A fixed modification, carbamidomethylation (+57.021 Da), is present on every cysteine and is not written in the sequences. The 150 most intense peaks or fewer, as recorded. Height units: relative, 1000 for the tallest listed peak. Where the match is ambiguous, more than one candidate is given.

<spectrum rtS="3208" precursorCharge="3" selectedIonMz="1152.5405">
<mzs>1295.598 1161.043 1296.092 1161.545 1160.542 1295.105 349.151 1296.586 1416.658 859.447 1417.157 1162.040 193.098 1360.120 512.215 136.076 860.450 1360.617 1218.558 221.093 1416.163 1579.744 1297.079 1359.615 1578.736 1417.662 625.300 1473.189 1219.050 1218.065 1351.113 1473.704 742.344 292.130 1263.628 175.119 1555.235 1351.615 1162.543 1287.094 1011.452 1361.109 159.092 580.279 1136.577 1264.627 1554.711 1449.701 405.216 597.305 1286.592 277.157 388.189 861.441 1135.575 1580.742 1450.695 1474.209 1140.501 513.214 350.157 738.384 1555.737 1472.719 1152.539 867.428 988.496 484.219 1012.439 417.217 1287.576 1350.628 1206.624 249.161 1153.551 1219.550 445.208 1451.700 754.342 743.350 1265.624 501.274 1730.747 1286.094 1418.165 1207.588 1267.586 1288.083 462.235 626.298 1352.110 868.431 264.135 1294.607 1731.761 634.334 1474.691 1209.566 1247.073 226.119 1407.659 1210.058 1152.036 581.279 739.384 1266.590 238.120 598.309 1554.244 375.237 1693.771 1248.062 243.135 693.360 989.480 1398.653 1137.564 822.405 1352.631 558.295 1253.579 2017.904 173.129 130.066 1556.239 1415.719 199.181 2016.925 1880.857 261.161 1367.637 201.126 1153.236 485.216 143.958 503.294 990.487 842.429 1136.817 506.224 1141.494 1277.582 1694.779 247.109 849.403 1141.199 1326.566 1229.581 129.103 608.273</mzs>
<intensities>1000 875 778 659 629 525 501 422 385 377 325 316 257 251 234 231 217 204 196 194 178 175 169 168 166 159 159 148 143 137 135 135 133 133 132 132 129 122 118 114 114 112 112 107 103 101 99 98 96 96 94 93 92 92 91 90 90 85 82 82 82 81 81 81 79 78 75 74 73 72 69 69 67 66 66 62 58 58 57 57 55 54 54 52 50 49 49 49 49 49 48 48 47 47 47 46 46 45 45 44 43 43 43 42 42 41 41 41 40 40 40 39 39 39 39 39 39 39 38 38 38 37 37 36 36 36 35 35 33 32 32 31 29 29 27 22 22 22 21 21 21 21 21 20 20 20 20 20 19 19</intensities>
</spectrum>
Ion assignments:
136.08	imm(Y)
159.09	imm(W)
173.13	internal-SL-CO
175.12	y1
193.10	a2
201.13	internal-SL
221.09	b2
226.12	internal-PQ
243.14	internal-LE
249.16	internal-YL-CO
264.14	internal-YQ-CO
277.16	internal-YL
292.13	internal-YQ
349.15	b3
350.16	b3 isotope
375.24	y3
405.22	internal-QYL
445.21	internal-AFQ(deam)P
484.22	a4
485.22	internal-PQMQ
503.29	y4
512.22	b4
513.21	b4 isotope
597.31	a5
598.31	a5 isotope
608.27	b5-NH3
625.30	b5
626.30	b5 isotope
634.33	y5
738.38	b6
739.38	b6 isotope
842.43	y7-NH3
859.45	y7
860.45	y7 isotope
867.43	b7
868.43	b7 isotope
988.50	y8
1135.58	y9
1136.58	y9 isotope
1152.54	parent+++
1160.54	y18++
1161.04	y18++ isotope
1161.55	y18++ 2nd isotope
1162.04	y18++ 3rd isotope
1218.07	y19++
1218.56	y19++ isotope
1219.05	y19++ 2nd isotope
1219.55	y19++ 3rd isotope
1263.63	y11
1264.63	y11 isotope
1265.62	y11 2nd isotope
1266.59	b11-NH3
1267.59	b11-NH3 isotope
1286.09	y21-H2O++
1286.59	y21-NH3++
1287.09	y21-NH3++ isotope
1295.11	y21++
1295.60	y21++ isotope
1296.09	y21++ 2nd isotope
1296.59	y21++ 3rd isotope
1350.63	y22-H2O++
1351.11	y22-NH3++
1351.62	y22-NH3++ isotope
1352.11	y22-NH3++ 2nd isotope
1359.62	y22++
1360.12	y22++ isotope
1360.62	y22++ 2nd isotope
1361.11	y22++ 3rd isotope
1407.66	y23-NH3++
1416.16	y23++
1416.66	y23++ isotope
1417.16	y23++ 2nd isotope
1417.66	y23++ 3rd isotope
1449.70	y12
1450.70	y12 isotope
1451.70	y12 2nd isotope
1472.72	y24++
1554.24	y25++
1578.74	y13
1579.74	y13 isotope
1580.74	y13 2nd isotope
1693.77	y14
1694.78	y14 isotope
2016.93	y16
Proposed peptide: GYQYLLEPGDFRHWN(deam)EWGAFQ(deam)PQMQSLR (confidence 98%)
Modifications: deamidation on N15 and deamidation on Q21
Elemental formula: C159H219N41O45S
Calculated monoisotopic mass: 3454.5829 Da
Intensity explained: 79%
Cleavages seen: 20 of 27
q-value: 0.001
From protein: Beta-crystallin B1 (CRYBB1, P53674)
Position in protein: 203-230
Measured neutral mass: 3454.600 Da
Order not fixed by the main ion series: G1-Y2, P8-G9, F11-R12, H13-W14, G18-A19, P22-Q23, S26-L27

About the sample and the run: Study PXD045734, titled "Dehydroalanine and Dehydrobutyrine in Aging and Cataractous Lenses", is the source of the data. In terms of species, the sample is from Homo sapiens. Lens regions homogenized and split into water-soluble, urea-soluble and urea-insoluble fractions; reduced, alkylated, trypsin-digested, STAGE-tip cleaned; nanoLC C18 90-min gradient, Q Exactive Plus, data-dependent HCD MS/MS. Protease for the digest: trypsin. Spectra were acquired by HCD fragmentation.